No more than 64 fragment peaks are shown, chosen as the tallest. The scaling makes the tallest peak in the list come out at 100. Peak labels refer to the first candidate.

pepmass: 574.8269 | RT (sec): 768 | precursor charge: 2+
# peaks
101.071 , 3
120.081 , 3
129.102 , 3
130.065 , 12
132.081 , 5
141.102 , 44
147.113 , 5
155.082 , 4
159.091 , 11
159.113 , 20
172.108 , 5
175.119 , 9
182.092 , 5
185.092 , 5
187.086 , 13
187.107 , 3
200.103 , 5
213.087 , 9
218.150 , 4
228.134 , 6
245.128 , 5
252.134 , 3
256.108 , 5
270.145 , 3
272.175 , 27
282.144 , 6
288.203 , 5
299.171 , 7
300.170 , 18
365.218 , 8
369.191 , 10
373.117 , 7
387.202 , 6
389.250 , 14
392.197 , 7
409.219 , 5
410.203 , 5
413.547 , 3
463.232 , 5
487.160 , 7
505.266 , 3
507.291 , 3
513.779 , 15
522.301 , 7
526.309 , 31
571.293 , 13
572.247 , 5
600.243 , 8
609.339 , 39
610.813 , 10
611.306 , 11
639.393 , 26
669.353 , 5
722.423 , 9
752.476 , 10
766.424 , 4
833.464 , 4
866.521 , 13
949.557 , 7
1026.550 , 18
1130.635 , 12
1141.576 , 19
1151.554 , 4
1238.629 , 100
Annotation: 101.071: a1, 120.081: imm. F, 129.102: y1-H2O, 147.113: y1, 172.108: a2, 182.092: b2-H2O, 200.103: b2, 218.150: y2, 282.144: b3-NH3, 299.171: b3, 365.218: y3, 409.219: b4-H2O, 410.203: b4-NH3, 522.301: b5-H2O, 609.339: y5, 722.423: y6, 766.424: b7-H2O, 949.557: y8
Suggested sequence: QAVQIPFFAK
Estimated confidence: confident
Runners-up: none in contention
Modified residues: none; Calculated mass: 1147.6390 Da; Error: +0.2 ppm

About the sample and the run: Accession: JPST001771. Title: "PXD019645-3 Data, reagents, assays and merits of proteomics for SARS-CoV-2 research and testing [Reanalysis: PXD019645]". Experimental condition: material: cells. Cleaved with trypsin. Acquisition instrument: Orbitrap Fusion Lumos.